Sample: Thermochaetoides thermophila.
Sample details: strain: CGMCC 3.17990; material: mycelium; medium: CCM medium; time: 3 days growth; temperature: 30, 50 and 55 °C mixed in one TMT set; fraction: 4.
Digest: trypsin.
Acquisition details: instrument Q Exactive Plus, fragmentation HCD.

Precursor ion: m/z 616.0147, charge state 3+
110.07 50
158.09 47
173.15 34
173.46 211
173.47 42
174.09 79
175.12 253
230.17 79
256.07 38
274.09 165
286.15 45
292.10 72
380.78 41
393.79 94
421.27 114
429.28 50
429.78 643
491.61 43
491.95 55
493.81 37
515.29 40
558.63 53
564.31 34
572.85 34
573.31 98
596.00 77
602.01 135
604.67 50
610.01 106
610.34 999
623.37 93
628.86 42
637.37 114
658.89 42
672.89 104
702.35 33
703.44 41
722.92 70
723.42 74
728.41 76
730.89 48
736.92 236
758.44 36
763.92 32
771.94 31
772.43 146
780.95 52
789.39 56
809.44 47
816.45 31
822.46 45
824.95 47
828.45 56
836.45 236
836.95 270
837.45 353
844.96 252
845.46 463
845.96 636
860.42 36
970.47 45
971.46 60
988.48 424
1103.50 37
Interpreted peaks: 158.09 (y1-NH3+), 175.12 (y1+), 230.17 (cleaved tag), 286.15 (y2-NH3+), 421.27 (b3-NH3++), 429.78 (b3++), 493.81 (b4++), 572.85 (b6++), 573.31 (y5+), 610.01 (parent-H2O+++), 610.34 (parent-NH3+++), 628.86 (b7-NH3++), 637.37 (b7++), 672.89 (b8++), 702.35 (y6+), 728.41 (b9-NH3++), 730.89 (y11++), 736.92 (b9++), 763.92 (b10-NH3++), 772.43 (b10++), 789.39 (y7+), 860.42 (y8+), 970.47 (y9-H2O+), 988.48 (y9+), 1103.50 (y10+)
Sequences that fit:
#1 [+229.1629]-RK[+229.1629]DQASEAQAQR 99%
Modified residues: a TMT 6/10/11-plex tag on the N-terminus and a TMT 6/10/11-plex tag on K2; Formula: C70[13C]8H134N24[15N]2O25; Theoretical neutral mass: 1845.0223 Da; Cleavages seen: 11 of 11; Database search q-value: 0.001; From protein: Eukaryotic translation initiation factor 3 subunit A (TIF32, G0SHB1); Protein positions: 610-621; Species: Chaetomium thermophilum; Residues the ladder does not order: none